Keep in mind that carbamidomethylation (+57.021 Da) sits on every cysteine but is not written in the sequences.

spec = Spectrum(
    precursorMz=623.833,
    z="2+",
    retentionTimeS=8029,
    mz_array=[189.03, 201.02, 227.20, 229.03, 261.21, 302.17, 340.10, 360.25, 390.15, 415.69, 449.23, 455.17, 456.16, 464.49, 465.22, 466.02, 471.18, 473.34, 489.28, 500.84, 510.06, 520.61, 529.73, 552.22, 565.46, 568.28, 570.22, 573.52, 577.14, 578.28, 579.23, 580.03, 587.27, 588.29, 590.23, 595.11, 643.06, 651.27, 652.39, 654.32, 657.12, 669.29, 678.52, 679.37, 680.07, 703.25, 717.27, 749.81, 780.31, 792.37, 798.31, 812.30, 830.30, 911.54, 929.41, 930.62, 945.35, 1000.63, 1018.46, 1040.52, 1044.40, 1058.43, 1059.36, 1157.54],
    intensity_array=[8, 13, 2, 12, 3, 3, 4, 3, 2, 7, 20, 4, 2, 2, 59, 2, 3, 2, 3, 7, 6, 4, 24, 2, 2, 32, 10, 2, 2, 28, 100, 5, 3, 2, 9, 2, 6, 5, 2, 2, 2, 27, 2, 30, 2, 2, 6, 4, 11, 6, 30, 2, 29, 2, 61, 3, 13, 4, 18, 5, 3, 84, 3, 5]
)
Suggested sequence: DIPELTEFIVA [confident]
Share of listed intensity explained: 47%
Source protein: 60S ribosomal export protein nmd3 (nmd3, Q09817)
Taxon: Schizosaccharomyces pombe
Residues whose order the peaks leave open: D1-I2, P3-E4
Explained peaks:
y2	189.03
a2	201.02
b2	229.03
y3	302.17
y4	449.23
b4	455.17
b4 M+1	456.16
b5	568.28
y5	578.28
b6-H2O	651.27
b6-H2O M+1	652.39
b6	669.29
y6	679.37
b7-H2O	780.31
y7	792.37
b7	798.31
b8	945.35
y9	1018.46
b9-H2O	1040.52
b9	1058.43
b9 M+1	1059.36
b10	1157.54

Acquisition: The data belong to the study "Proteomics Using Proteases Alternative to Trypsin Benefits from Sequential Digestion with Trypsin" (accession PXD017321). organism=Schizosaccharomyces pombe OY26. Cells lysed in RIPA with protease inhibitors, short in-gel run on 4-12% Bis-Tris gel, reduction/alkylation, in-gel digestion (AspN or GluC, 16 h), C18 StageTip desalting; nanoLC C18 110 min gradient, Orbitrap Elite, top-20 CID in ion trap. Proteolytic enzyme: Asp-N. Note that the data were acquired on LTQ Orbitrap Elite with CID fragmentation. MS2 resolution: low (0.5 m/z tolerance).